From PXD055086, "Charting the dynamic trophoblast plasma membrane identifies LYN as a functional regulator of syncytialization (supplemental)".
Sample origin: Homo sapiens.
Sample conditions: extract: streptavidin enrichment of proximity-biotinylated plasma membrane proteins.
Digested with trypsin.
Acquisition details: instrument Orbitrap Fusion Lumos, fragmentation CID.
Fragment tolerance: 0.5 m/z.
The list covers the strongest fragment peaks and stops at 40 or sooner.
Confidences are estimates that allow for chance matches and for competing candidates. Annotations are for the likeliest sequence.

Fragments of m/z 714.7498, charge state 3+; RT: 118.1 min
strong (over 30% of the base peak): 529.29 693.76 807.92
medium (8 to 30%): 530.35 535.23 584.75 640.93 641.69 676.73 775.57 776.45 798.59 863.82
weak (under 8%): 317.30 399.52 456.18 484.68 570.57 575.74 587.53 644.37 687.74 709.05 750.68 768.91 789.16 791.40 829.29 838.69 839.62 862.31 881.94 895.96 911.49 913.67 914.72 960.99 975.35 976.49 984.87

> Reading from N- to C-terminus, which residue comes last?
R, arginine.

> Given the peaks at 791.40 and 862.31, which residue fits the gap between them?
Observed difference: 70.91. Matching residue: alanine (A). Residue mass: 71.04.

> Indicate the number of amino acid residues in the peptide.
Length: 16 residues.

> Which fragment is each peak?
{"y3": 317.30, "y5": 529.29, "y6": 644.37, "y7": 791.40, "y8": 862.31, "y9": 975.35, "b1": 587.53, "b3++": 399.52, "b6++": 535.23, "b7++": 584.75, "b8++": 640.93, "b9++": 676.73, "b11++": 807.92, "b13++": 913.67, "b11-H2O++": 798.59, "y5 13C": 530.35}

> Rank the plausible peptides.
#1 [TMT6plex]-K[TMT6plex]PLIGTVLAM[Oxidation]DPDAAR (near certain, 99%)

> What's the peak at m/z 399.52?
Ion: b3++. m/z: 399.52. Corresponds to the first 3 residues (KPL), charge 2+.